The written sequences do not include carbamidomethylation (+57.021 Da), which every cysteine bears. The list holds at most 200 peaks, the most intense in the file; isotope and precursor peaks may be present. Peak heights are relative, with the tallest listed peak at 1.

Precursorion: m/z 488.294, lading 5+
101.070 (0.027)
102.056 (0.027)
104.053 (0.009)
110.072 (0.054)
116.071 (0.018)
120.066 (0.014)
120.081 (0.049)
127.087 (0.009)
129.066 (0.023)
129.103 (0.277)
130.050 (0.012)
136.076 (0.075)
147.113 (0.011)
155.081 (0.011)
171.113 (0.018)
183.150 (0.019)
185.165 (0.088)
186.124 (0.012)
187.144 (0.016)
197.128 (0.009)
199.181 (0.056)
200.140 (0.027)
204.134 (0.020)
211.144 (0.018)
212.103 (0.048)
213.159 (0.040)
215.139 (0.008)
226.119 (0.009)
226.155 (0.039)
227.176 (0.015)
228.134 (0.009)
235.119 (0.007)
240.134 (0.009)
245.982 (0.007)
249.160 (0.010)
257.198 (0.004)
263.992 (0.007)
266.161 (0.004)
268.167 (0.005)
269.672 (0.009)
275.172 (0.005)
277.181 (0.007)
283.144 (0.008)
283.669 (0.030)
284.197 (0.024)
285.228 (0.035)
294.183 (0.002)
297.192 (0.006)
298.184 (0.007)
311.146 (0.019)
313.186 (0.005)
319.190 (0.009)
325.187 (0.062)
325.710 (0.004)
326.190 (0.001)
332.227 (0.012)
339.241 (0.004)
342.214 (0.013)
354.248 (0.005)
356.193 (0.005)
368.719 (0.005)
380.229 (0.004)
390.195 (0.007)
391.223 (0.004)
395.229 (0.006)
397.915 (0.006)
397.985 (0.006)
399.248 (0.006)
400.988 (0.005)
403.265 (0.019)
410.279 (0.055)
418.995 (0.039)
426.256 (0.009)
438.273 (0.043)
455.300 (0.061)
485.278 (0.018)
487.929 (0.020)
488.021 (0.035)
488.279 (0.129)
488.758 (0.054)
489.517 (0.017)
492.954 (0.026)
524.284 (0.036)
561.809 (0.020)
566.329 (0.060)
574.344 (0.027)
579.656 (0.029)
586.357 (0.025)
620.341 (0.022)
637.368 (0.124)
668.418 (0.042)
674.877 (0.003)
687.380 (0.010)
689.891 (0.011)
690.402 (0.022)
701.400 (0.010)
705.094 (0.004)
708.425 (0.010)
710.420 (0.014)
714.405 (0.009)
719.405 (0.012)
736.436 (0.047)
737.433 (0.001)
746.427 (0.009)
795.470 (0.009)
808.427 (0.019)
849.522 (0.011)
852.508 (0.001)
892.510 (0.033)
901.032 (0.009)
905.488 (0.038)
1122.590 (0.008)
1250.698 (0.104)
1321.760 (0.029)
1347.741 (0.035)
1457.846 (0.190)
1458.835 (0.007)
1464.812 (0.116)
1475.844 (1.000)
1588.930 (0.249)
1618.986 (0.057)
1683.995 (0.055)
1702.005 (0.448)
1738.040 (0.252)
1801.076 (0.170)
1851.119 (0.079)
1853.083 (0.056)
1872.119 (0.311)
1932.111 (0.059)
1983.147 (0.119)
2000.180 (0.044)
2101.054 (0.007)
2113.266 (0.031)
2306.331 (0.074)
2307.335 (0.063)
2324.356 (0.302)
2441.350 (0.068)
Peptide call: LPNIQAVLLPKKTESHHKAKGK (confident)
Mods: none
Intensity explained: 71%
Bond coverage: 17 of 21
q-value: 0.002
Measured neutral mass: 2436.434 Da
Assignments: 101.070 -> Imm-Q, 102.056 -> Imm-E, 110.072 -> Imm-H, 129.103 -> y1-H2O, 147.113 -> y1, 171.113 -> int(AV), 183.150 -> a2, 185.165 -> int(VL-CO), 186.124 -> y2-H2O, 199.181 -> int(LL-CO), 200.140 -> int(KA), 204.134 -> y2, 211.144 -> b2, 212.103 -> int(PN), 213.159 -> int(VL), 226.155 -> int(PK), 227.176 -> int(LL), 228.134 -> int(NI), 257.198 -> int(KK), 266.161 -> int(HK), 284.197 -> int(AVL), 297.192 -> a3, 313.186 -> int(IQA), 325.187 -> b3, 326.190 -> b3 iso1, 332.227 -> y3, 339.241 -> int(LPK), 354.248 -> int(PKK), 356.193 -> int(NIQ), 403.265 -> y4, 410.279 -> a4, 438.273 -> b4, 455.300 -> int(PKKT), 524.284 -> int(PNIQA), 561.809 -> y10++, 566.329 -> b5, 620.341 -> b6-NH3, 637.368 -> b6, 668.418 -> y6, 705.094 -> y19+++, 719.405 -> b7-NH3, 736.436 -> b7, 737.433 -> b7 iso1, 849.522 -> b8, 892.510 -> y8, 1122.590 -> y10, 1250.698 -> y11, 1457.846 -> y13-H2O, 1475.844 -> y13, 1588.930 -> y14, 1683.995 -> y15-H2O, 1702.005 -> y15, 1801.076 -> y16, 1872.119 -> y17, 1983.147 -> y18-NH3, 2000.180 -> y18, 2113.266 -> y19, 2306.331 -> y21-H2O, 2307.335 -> y21-H2O iso1, 2324.356 -> y21

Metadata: Sample from Homo sapiens. No digest: the peptides were measured without adding a protease. The data come from Q Exactive.